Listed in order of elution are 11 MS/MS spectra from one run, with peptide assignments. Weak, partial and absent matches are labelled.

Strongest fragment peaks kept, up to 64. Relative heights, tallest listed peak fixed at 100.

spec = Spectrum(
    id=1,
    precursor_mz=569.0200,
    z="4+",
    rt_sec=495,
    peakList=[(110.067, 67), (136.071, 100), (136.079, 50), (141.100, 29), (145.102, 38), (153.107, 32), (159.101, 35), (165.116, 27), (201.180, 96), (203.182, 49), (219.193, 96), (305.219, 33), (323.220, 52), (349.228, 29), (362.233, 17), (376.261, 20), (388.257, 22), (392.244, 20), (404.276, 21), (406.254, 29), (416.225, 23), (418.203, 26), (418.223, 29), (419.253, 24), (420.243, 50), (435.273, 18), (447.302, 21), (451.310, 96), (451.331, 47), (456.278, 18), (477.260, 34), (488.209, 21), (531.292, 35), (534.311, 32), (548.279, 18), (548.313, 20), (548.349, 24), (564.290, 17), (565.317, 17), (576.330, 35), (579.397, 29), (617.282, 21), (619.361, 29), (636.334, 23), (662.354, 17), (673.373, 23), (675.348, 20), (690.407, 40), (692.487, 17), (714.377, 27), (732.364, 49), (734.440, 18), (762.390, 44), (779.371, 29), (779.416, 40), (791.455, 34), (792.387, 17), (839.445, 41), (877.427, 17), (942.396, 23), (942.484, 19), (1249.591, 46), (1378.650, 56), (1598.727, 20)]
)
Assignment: [+304.2054]-DQVN[+0.9840]DRTDEYGGSLENR
Assignment confidence: probable, 90%
Lower-ranked matches: [+304.2054]-DQ[+0.9840]VNDRTDEYGGSLENR - outside chance, 5%
The fragments leave the site open.
Observed mass: 2272.051 Da
Marked peaks for the first candidate:
mz,ion
392.24,a1
418.20,y3
420.24,b1
531.29,y4
619.36,a3
675.35,y6
732.36,y7
762.39,b4
877.43,b5
1249.59,b8
1378.65,b9
1598.73,b11

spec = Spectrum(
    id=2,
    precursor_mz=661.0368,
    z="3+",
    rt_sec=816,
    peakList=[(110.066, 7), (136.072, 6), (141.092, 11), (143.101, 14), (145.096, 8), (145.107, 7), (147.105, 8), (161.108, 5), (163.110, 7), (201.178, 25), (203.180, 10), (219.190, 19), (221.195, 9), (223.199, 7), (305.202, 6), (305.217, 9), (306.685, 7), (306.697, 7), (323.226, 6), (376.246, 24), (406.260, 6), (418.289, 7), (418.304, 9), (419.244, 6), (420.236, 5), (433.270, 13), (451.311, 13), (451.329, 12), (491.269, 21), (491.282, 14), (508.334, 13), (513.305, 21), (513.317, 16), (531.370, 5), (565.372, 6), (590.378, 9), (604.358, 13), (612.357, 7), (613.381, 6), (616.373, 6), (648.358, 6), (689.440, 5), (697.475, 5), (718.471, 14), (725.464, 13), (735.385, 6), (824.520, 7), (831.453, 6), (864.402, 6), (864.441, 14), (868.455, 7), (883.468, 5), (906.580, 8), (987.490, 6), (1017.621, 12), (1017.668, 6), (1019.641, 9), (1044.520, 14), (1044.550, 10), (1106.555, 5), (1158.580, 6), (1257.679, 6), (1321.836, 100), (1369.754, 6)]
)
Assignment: [+304.2054]-AHVIVIGATNRPNSID
Assignment confidence: probable, 85%
Lower-ranked matches: something unlisted - outside chance, 15%
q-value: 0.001
Observed mass: 1980.089 Da
Specificity: one end was not made by the enzyme
Marked peaks:
mz,ion
305.22,cleaved tag
306.70,b3++
376.25,b1
513.31,b2
725.46,b4
824.52,b5
987.49,y9
1044.52,y10
1369.75,y13

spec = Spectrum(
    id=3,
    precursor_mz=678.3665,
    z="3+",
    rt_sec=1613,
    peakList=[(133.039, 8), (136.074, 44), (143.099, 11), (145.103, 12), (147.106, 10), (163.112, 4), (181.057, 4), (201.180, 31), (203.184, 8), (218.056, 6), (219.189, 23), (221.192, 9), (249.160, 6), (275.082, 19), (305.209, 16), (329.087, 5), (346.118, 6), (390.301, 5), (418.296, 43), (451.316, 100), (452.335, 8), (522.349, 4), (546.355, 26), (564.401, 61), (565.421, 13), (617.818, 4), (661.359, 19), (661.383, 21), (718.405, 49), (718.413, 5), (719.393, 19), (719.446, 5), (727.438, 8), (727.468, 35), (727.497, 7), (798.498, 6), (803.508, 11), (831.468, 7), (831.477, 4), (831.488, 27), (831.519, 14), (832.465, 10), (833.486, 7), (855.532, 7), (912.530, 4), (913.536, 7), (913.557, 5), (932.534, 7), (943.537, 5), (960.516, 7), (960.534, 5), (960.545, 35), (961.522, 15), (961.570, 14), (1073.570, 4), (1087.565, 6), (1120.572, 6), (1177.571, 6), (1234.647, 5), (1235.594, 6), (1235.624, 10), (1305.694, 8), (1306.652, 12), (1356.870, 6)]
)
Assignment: [+304.2054]-LQN[+0.9840]GLEC[+57.0215]GGAYLK[+304.2054] selected as M+1
Assignment confidence: probable, 90%
Lower-ranked matches: none found
Observed mass: 2032.078 Da (M+1 peak)
Marked peaks:
mz,ion
136.07,Y immonium
275.08,internal C[+57.0215]GG
346.12,internal C[+57.0215]GGA
390.30,a1
418.30,b1
451.32,y1
546.36,b2
564.40,y2
661.38,b3
718.41,b4
727.47,y3
798.50,y4
831.49,b5
855.53,y5
912.53,y6
913.54,y6 isotope
932.53,a6
960.53,b6
1120.57,b7
1177.57,b8

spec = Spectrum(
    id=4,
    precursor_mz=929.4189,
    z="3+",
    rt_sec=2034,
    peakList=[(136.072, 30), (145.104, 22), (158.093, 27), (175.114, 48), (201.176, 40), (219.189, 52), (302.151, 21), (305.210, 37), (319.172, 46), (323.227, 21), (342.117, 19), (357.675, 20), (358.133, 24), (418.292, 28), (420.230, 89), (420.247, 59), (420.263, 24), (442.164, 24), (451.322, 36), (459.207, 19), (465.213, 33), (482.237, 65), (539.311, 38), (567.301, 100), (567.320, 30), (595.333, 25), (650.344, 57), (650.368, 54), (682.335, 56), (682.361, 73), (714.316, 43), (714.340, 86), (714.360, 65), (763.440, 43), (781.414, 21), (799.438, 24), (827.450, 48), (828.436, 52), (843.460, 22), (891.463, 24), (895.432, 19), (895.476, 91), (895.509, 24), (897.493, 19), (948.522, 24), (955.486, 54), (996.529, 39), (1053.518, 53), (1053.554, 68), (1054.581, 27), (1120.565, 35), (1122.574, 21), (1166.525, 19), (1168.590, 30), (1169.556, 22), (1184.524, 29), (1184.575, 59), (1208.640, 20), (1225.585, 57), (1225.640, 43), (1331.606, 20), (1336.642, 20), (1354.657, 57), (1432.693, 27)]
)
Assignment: [+304.2054]-DFM[+15.9949]IQGGDFTEGN[+0.9840]GTGGVSIYGSR
Assignment confidence: probable, 95%
Lower-ranked matches: none found
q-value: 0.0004
Observed mass: 2785.235 Da
Marked peaks:
mz,ion
158.09,y1-NH3
302.15,y3-NH3
305.21,cleaved tag
319.17,y3
420.25,b1
465.21,y4-NH3
482.24,y4
539.31,a2
567.30,b2
650.34,b3-CH4SO
682.36,y6
714.34,b3
781.41,y7
895.48,y9
955.49,b5
996.53,y10
1053.52,y11
1120.57,b8-CH4SO
1166.53,b8-H2O
1184.58,b8
1225.59,y13
1331.61,b9
1432.69,b10

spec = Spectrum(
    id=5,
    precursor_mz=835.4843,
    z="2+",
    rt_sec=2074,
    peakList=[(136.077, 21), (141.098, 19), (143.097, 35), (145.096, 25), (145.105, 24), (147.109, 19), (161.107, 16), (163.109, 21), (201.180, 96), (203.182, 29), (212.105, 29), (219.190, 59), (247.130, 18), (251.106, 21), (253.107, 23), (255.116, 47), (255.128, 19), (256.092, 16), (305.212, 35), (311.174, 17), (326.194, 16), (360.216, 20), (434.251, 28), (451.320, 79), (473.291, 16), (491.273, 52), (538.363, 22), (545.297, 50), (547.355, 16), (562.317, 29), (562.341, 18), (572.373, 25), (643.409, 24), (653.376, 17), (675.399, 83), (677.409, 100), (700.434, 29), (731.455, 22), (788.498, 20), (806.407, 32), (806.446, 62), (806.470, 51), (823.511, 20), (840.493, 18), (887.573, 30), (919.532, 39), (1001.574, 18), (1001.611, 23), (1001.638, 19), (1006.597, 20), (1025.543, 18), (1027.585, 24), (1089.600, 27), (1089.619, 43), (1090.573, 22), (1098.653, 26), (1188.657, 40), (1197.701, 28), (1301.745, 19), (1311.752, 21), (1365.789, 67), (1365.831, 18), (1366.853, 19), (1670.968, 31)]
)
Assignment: [+304.2054]-PAVAGFLMQK[+304.2054]
Assignment confidence: favoured, 70%
Lower-ranked matches: something unlisted - outside chance, 30%
Observed mass: 1668.954 Da
Marked peaks:
mz,ion
305.21,cleaved tag
451.32,y1
572.37,b3
643.41,b4
700.43,b5
806.47,y4-NH3
823.51,y4
1027.59,y6
1197.70,y8

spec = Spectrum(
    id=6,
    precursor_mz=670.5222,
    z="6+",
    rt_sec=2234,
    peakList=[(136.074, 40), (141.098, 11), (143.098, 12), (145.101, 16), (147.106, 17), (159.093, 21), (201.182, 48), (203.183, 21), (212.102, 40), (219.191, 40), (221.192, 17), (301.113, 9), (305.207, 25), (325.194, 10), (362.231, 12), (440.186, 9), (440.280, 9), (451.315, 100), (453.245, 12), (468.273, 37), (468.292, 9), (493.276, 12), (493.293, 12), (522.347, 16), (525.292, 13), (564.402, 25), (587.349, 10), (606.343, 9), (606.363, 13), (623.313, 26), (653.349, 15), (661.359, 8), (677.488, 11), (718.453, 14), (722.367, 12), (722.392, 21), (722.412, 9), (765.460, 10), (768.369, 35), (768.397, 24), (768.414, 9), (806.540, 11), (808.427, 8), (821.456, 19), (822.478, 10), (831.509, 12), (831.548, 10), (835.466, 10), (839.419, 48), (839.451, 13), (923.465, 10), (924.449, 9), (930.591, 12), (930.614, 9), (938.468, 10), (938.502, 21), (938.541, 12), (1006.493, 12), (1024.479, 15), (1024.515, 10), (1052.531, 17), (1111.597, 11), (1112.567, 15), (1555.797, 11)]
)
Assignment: [+304.2054]-YGQDAVNVGDEGGFAPNIQENK[+304.2054]EGLELLK[+304.2054] selected as M+1
Assignment confidence: uncertain, 55%
Lower-ranked matches: [+304.2054]-YGQDAVNVGDEGGFAPN[+0.9840]IQENK[+304.2054]EGLELLK[+304.2054] - outside chance, 15%; [+304.2054]-YGQDAVNVGDEGGFAPNIQEN[+0.9840]K[+304.2054]EGLELLK[+304.2054] - outside chance, 15%; something unlisted - outside chance, 15%
The 1 Da shift has two readings: isotope or deamidation.
Observed mass: 4017.090 Da (M+1 peak)
Marked peaks for the first candidate:
mz,ion
136.07,Y immonium
301.11,internal GQD
440.28,a1
451.32,y1
453.25,internal PNIQ
468.27,b1
525.29,b2
564.40,y2
653.35,b3
677.49,y3
768.37,b4
806.54,y4
839.42,b5
938.50,b6
1052.53,b7

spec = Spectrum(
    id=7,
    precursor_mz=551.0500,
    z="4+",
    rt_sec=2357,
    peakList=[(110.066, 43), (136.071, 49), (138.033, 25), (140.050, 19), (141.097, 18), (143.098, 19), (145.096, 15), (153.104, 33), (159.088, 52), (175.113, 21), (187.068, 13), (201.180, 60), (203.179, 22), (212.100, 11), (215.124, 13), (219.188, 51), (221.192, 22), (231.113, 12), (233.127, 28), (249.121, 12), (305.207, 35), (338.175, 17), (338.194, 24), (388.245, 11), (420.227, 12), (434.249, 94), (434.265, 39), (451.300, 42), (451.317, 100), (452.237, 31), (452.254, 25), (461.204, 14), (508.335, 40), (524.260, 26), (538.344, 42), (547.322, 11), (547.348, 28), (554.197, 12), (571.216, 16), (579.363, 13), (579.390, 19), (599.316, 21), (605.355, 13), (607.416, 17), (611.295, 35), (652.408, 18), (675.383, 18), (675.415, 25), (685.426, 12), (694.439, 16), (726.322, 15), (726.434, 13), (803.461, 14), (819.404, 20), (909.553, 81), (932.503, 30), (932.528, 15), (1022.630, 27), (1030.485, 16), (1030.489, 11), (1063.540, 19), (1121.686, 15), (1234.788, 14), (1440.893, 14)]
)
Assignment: [+304.2054]-M[+15.9949]FYGPGGPYALFAGK[+304.2054] selected as M+1
Assignment confidence: favoured, 75%
Lower-ranked matches: something unlisted - outside chance, 25%
Observed mass: 2200.171 Da (M+1 peak)
Marked peaks:
mz,ion
451.32,y1
452.25,b1
508.34,y2
599.32,b2
726.43,y4
819.40,b4
1030.49,b7

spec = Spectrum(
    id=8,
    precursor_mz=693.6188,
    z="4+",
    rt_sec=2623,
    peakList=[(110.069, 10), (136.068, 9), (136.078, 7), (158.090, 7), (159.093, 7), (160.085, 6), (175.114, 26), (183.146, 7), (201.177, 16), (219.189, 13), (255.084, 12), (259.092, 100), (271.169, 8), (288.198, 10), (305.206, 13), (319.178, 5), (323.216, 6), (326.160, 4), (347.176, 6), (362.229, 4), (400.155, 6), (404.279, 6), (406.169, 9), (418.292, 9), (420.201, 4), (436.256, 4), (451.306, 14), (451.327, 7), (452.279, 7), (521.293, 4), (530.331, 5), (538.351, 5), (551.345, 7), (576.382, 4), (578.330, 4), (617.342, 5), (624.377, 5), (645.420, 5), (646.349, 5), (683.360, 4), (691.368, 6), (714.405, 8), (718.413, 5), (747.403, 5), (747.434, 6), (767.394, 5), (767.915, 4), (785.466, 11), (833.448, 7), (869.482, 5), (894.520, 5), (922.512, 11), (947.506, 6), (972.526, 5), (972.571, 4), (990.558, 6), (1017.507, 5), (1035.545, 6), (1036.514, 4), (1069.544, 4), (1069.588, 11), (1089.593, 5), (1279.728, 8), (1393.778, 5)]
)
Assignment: [+304.2054]-FVYAHFPINASIASNN[+0.9840]TSIEIR selected as M+2
Assignment confidence: uncertain, 40%
Lower-ranked matches: [+304.2054]-FVYAHFPINASIASNNTSIEIR selected as M+3 - outside chance, 35%; [+304.2054]-FVYAHFPIN[+0.9840]ASIASNNTSIEIR selected as M+2 - outside chance, 10%; something unlisted - outside chance, 15%
The 1 Da shift has two readings: isotope or deamidation.
Observed mass: 2770.446 Da (M+2 peak)
Marked peaks for the first candidate:
mz,ion
110.07,H immonium
136.08,Y immonium
158.09,y1-NH3
288.20,y2
452.28,b1
530.33,y4
551.35,b2
714.41,b3
718.41,y6
767.92,b11-NH3++
785.47,b4
833.45,y7
894.52,a5
922.51,b5
1017.51,b16-H2O++
1069.59,b6
1279.73,b8
1393.78,b9

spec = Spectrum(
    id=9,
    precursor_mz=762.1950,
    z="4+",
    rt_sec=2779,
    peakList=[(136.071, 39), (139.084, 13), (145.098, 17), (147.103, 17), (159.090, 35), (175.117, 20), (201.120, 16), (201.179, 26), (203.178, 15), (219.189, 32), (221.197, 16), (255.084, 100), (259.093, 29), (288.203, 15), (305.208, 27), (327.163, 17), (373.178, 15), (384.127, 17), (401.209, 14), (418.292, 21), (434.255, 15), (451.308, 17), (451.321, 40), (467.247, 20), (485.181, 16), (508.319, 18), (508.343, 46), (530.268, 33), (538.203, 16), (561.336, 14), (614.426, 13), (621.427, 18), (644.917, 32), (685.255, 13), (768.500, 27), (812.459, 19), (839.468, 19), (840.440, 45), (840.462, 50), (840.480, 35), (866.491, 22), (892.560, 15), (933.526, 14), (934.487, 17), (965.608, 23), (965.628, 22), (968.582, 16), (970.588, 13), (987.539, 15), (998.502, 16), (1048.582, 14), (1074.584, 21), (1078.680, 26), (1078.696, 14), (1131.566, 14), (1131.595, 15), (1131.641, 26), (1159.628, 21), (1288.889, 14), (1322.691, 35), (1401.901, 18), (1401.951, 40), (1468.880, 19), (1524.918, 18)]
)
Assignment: [+304.2054]-K[+304.2054]LN[+0.9840]LPILPTTTIGSFPQTPELR
Assignment confidence: favoured, 70%
Lower-ranked matches: something unlisted - outside chance, 30%
Observed mass: 3044.751 Da
Marked peaks:
mz,ion
175.12,y1
288.20,y2
644.92,b6++
840.46,y7
892.56,b11-H2O++
965.63,b3
987.54,y8
1078.70,b4
1131.57,y10
1401.95,b7

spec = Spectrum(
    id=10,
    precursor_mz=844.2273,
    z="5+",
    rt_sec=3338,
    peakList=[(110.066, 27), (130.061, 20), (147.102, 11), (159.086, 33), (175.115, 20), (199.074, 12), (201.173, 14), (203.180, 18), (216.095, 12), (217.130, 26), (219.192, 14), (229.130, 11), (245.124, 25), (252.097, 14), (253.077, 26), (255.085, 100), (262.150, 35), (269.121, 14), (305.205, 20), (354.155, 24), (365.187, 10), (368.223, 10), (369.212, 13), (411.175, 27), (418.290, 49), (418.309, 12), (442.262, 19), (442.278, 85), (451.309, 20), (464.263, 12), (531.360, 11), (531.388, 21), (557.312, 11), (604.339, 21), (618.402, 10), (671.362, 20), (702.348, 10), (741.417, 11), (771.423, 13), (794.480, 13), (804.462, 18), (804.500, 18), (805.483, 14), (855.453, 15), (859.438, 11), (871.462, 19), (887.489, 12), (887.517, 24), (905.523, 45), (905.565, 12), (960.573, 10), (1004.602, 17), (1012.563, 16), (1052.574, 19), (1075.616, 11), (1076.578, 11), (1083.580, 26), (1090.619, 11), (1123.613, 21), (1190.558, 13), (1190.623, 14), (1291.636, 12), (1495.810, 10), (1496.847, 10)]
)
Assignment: [+304.2054]-LLSGETVQSASQQPEAVVHN[+0.9840]IVFWTN[+0.9840]GFTVNDGPLR
Assignment confidence: uncertain, 40%
Lower-ranked matches: [+304.2054]-LLSGETVQSASQ[+0.9840]QPEAVVHNIVFWTN[+0.9840]GFTVNDGPLR - outside chance, 20%; [+304.2054]-LLSGETVQSASQQ[+0.9840]PEAVVHNIVFWTN[+0.9840]GFTVNDGPLR - outside chance, 15%; [+304.2054]-LLSGETVQ[+0.9840]SASQQPEAVVHNIVFWTN[+0.9840]GFTVNDGPLR - outside chance, 10%; something unlisted - outside chance, 15%
The fragments leave the site open.
Observed mass: 4216.100 Da
Marked peaks for the first candidate:
mz,ion
368.22,y3-NH3
418.29,b1
442.28,y4
531.39,b2
557.31,y5
618.40,b3
804.46,b5
871.46,y8
887.52,b6-H2O
905.52,b6
1004.60,b7
1190.56,y11
1291.64,y12

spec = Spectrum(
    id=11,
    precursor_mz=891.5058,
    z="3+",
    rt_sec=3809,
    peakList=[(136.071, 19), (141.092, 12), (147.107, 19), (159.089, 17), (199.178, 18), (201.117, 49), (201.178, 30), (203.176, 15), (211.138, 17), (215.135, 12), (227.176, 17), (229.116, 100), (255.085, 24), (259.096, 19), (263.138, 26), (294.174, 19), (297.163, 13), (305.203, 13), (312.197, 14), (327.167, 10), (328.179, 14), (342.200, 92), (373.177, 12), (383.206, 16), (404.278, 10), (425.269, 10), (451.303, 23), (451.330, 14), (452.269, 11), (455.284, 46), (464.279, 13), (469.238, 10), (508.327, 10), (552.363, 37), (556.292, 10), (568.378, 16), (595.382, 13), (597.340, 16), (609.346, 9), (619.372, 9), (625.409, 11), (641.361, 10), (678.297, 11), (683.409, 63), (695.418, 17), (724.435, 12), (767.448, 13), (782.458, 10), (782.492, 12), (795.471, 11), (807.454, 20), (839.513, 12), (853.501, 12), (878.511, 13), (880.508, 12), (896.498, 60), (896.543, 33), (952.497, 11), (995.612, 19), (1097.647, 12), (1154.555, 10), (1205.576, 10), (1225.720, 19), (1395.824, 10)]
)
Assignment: DILLLDVAPLTLGIETVGGVMTK[+304.2054]
Assignment confidence: probable, 90%
Lower-ranked matches: none found
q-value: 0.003
Observed mass: 2671.496 Da
Marked peaks:
mz,ion
229.12,b2
342.20,b3
455.28,b4
552.36,y2
568.38,b5
595.38,internal PLTLGI
683.41,b6
782.46,b7
853.50,b8
878.51,y6-H2O

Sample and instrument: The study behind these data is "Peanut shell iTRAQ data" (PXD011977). Organism(s): Arachis hypogaea. Sample conditions: run type: fraction series; material: shell; extract: high-pH reversed-phase peptide fraction; itraq channels: mixed treatment conditions. For digestion, trypsin was used. Spectrometer: TripleTOF 5600.